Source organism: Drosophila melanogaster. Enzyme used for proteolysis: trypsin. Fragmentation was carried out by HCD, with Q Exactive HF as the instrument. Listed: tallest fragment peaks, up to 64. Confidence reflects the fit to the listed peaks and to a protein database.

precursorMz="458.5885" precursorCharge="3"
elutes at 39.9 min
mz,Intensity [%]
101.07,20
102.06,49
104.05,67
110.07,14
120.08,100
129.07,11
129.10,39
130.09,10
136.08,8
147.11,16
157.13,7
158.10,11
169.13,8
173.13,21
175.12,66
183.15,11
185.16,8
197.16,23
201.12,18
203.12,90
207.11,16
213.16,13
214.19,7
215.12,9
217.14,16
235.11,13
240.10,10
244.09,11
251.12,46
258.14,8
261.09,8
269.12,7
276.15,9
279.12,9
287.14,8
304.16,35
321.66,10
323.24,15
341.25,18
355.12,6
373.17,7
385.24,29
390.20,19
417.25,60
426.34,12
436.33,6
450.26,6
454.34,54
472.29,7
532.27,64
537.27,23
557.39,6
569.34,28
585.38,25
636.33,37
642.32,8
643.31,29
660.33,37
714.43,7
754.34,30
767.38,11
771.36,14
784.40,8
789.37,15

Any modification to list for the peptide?
The answer is no.

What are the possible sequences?
1. KLVLMEQDLER: 0.99

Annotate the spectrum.
* 104.05 = Imm-M
* 175.12 = y1
* 532.27 = y4
* 417.25 = y3
* 454.34 = b4
* 102.06 = Imm-E
* 660.33 = y5
* 304.16 = y2
* 643.31 = y5-NH3
* 585.38 = b5
* 101.07 = Imm-Q
* 341.25 = b3
* 789.37 = y6
* 323.24 = b3-H2O
* 771.36 = y6-H2O
* 426.34 = a4
* 321.66 = y5-H2O^2+
* 287.14 = y2-NH3
* 642.32 = y5-H2O
* 714.43 = b6
* 214.19 = a2
* 436.33 = b4-H2O
* 557.39 = a5

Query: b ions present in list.
b3, b4, b5 and b6.

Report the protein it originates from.
MIP08601p (Tm1-RA, C1C3D3), residues 136 to 146; number of other genes with the same peptide: 1.